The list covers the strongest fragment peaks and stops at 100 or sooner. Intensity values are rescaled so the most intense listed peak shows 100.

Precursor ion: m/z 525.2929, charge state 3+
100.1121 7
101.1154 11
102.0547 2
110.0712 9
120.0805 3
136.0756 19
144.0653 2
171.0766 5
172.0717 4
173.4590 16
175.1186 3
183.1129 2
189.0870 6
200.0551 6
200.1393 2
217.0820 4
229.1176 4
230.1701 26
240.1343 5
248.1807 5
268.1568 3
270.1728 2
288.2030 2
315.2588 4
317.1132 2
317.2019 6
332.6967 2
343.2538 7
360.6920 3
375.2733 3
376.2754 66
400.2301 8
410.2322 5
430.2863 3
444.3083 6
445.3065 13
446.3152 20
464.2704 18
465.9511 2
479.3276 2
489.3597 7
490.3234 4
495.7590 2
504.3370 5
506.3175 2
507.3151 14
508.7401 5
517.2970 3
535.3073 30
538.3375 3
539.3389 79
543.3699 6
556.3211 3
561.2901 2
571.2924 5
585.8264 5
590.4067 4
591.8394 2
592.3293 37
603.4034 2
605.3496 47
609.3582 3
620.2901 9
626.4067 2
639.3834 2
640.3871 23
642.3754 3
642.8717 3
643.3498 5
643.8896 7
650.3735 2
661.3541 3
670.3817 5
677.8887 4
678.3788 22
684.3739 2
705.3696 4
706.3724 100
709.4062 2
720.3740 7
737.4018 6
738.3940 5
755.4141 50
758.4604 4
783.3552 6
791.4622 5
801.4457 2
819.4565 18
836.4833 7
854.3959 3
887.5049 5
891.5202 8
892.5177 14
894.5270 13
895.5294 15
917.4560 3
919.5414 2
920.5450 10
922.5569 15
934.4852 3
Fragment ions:
- y_1 +K[TMT6plex], 376.2754
- y_2 +Y, 539.3389
- y_2(2+), 270.1728
- y_3 +T, 640.3871
- y_4 +N[Deamidated], 755.4141
- b_1 +[TMT6plex]-S, 317.2019
- b_2 +F, 464.2704
- b_3 +A, 535.3073
- b_4 +G, 592.3293
- b_5 +N, 706.3724
- b_6 +L, 819.4565
- b_7 +N[Deamidated], 934.4852
- y_4-18, 737.4018
- y_4-17, 738.3940
- b_3-18, 517.2970
- b_6-18, 801.4457
- b_7-17, 917.4560
- a_3, 507.3151
- a_5, 678.3788
- a_6, 791.4622
- int(GN), 172.0717
- int(N[Deamidated]T-28), 189.0870
- int(N[Deamidated]T), 217.0820
- int(LN[Deamidated]), 229.1176
- imm(F), 120.0805
- imm(Y), 136.0756
- intact tag, 230.1701
Putative peptide: [TMT6plex]-SFAGNLN[Deamidated]TYK[TMT6plex] - near certain
Modified residues: a TMT 6/10/11-plex tag on the N-terminus, deamidation on N7 and a TMT 6/10/11-plex tag on K10
Explained intensity: 56%
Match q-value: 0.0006
Order not fixed by the main ion series: none

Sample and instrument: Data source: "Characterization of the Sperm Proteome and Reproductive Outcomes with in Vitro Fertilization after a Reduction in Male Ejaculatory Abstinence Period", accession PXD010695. Source organism: Homo sapiens. Sample details: material: sperm from semen; clinical group: normal. Cleavage enzyme: trypsin. Recorded with HCD fragmentation (instrument: Orbitrap Fusion).